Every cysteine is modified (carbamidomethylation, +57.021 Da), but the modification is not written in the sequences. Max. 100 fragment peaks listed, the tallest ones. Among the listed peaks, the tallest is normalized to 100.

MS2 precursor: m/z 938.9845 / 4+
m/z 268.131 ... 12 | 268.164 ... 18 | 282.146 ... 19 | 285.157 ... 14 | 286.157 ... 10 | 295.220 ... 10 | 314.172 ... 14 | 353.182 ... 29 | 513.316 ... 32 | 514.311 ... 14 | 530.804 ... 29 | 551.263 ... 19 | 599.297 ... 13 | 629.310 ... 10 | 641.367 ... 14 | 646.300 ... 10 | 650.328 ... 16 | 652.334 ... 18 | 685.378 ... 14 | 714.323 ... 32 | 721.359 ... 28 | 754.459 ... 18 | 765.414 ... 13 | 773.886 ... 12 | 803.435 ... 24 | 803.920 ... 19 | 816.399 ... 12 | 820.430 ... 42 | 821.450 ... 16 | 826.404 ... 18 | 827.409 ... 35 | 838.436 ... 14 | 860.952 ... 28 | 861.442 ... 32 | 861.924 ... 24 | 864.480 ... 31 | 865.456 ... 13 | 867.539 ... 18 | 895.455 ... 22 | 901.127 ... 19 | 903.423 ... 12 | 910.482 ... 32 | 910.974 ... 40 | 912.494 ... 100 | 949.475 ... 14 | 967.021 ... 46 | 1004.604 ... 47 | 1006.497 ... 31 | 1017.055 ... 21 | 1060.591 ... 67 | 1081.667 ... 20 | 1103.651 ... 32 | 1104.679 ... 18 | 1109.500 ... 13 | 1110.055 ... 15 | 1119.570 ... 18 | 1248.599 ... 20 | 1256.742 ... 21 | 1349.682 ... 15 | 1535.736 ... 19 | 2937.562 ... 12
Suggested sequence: DAGGHIVAVEGLETGEWVLVDCGDAVVHILQPQLR
How sure: secure
Modifications: only the fixed ones
Molecular formula: C165H262N46O52S
Theoretical neutral mass: 3751.8992 Da
Precursor mass error: +2.6 ppm
Share of listed intensity explained: 38%
Backbone bonds with an ion: 20 of 34
Source protein: Ribosomal silencing factor RsfS (rsfS, Q1LQA9)
Position in protein: 69-103
Order not fixed by the main ion series: D1-I6, G15-E16, W17-V18, C22-V26, P32-R35
Assigned peaks:
* 513.316 = y4
* 641.367 = y5 +Q
* 754.459 = y6 +L
* 867.539 = y7 +I
* 1004.604 = y8 +H
* 1103.651 = y9 +V
* 803.435 = y14 2+
* 860.952 = y15 2+ +D
* 910.482 = y16 2+ +V
* 967.021 = y17 2+ +L
* 551.263 = b6
* 650.328 = b7 +V
* 721.359 = b8 +A
* 820.430 = b9 +V
* 949.475 = b10 +E
* 1006.497 = b11 +G
* 1119.570 = b12 +L
* 1248.599 = b13 +E
* 1349.682 = b14 +T
* 1535.736 = b16 +GE
* 1256.742 = y11-NH3

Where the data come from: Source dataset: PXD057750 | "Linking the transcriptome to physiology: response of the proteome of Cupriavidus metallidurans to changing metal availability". Species of origin: Cupriavidus metallidurans CH34. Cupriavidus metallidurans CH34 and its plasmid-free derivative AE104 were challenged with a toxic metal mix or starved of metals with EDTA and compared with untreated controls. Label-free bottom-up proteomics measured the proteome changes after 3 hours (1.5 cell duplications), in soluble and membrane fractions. The protease used was trypsin. Instrument: Orbitrap Exploris 480; fragmentation: HCD.